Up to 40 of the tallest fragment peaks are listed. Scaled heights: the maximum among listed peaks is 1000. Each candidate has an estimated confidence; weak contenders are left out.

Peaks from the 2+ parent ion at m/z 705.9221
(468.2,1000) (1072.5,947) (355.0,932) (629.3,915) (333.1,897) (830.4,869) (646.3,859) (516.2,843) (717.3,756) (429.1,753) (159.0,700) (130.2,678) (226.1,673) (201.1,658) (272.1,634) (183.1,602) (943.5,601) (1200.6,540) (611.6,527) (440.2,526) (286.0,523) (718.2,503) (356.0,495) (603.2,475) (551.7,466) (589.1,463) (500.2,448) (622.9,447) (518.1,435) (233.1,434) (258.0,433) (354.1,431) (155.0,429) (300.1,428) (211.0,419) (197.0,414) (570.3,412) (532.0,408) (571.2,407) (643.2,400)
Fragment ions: 333.1 y2, 646.3 y5, 717.3 y6, 830.4 y7, 943.5 y8, 1072.5 y9, 1200.6 y10, 211.0 b2, 468.2 b4, 183.1 a2, 440.2 a4, 159.0 immonium W
Proposed sequence: IPQEILASLIWK
Confidence: high, 99%
Modified residues: none
Formula: C68H111N15O17
Calculated mass: 1409.8282 Da
Backbone bonds with an ion: 7 of 11
Residues the ladder does not order: I1-P2, S8-I10, W11-K12

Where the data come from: Source organism: Trichodesmium erythraeum IMS101. Recorded for this sample: strain: IMS101. The enzyme used for digestion was trypsin. Note that the instrument was Orbitrap Fusion. The fragment scans are low resolution (about ±0.5 m/z).